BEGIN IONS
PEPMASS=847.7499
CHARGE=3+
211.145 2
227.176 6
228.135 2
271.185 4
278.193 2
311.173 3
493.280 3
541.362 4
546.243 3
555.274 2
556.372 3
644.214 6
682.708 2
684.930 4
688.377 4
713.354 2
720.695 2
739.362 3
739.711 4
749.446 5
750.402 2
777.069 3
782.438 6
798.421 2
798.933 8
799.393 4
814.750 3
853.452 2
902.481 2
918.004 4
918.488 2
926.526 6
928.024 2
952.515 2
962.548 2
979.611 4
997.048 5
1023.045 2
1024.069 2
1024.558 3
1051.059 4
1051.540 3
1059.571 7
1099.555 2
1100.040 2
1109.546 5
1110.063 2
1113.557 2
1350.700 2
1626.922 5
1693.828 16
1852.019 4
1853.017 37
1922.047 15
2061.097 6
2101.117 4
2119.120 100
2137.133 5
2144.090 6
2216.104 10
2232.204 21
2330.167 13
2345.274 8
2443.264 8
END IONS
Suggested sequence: ILGS[Phospho]AS[Phospho]PEEEQEK[Label:2H(4)]PILDR[Label:13C(6)]PTR[Label:13C(6)]
Assignment confidence: near certain, 99%
Also possible: none
Molecular formula: C89[13C]12H167[2H]4N29O42P2 | Mass error: +0.5 ppm | Explained intensity: 26% | Bonds covered: 8 of 20 | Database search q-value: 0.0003 | Source protein: SUZ RNA-binding domain-containing (SZRD1, Q7Z422) | Protein's organism: Homo sapiens | Residues whose order the peaks leave open: G3-S6, P7-E8, Q11-E12, P14-D17, R18-R21
Assigned peaks: 541.362 = y4, 271.185 = y4++, 979.611 = y8, 556.372 = y9++, 684.930 = y11++, 749.446 = y12++, 1626.922 = y13, 1853.017 = y15, 227.176 = b2, 918.004 = y15-H2O++, 918.488 = y15-NH3++, 1922.047 = y16-H3PO4, 997.048 = y17-H3PO4++, 2330.167 = y20-H3PO4

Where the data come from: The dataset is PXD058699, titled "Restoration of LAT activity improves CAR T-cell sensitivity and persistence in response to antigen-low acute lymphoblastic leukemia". Sample source (organism): Homo sapiens. Proteolysis was carried out with trypsin. Tandem mass spectra were obtained on Q Exactive HF-X. These are deconvoluted peaks, so an ion of higher charge, the precursor included, can appear at its 1+ m/z.